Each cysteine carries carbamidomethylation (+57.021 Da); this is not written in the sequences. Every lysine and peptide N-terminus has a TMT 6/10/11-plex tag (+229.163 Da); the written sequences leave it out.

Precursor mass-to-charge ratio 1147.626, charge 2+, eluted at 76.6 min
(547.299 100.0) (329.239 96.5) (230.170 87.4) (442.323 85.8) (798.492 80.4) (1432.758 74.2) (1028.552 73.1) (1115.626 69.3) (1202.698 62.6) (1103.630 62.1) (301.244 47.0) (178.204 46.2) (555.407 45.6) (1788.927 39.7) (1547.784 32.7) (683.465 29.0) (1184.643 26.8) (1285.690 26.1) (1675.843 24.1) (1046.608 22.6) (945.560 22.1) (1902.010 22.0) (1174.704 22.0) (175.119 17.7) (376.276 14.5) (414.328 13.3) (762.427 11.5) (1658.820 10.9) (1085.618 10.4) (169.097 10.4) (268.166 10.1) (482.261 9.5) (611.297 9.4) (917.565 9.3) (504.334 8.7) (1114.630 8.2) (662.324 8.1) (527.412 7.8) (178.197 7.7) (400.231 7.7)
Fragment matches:
547.299  y5-CH4SO+
329.239  b1+
230.170  cleaved tag
442.323  b2+
798.492  b5+
1432.758  y14-CH4SO+
1028.552  y10-CH4SO+
1115.626  p-CH4SO++
1202.698  b9+
1103.630  b8+
301.244  a1+
555.407  b3+
1788.927  y17-CH4SO+
1547.784  y15-CH4SO+
683.465  b4+
1184.643  y12-CH4SO+
1285.690  y13-CH4SO+
1675.843  y16-CH4SO+
1046.608  b7+
945.560  b6+
1902.010  y18-CH4SO+
1174.704  a9+
175.119  y1+
414.328  a2+
1085.618  b8-H2O+
169.097  int(PA)
268.166  int(VPA)
482.261  int(PAVVD)
611.297  y5+
917.565  a6+
662.324  y6-CH4SO+
527.412  a3+
400.231  y4-CH4SO+
Peptide candidates:
1. VILQDFTGVPAVVDFAAM(+15.99)R (confidence 99%)
Explained intensity: 92%
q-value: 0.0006
Organism: Mus musculus
Observed mass: 2293.237 Da
Order not shown by the fragments: P10-D14, F15-M18

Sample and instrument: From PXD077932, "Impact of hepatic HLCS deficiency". Species: Mus musculus. Sample details: run type: fraction series; material: liver; genotype: Hlcs floxed; time: 24 h fasted; tmt mix: eGFP-injected control and iCre-injected Hlcs liver knockout; fraction: 12. Proteolysis was carried out with trypsin. Fragmentation was carried out by HCD, with Orbitrap Fusion Lumos as the instrument.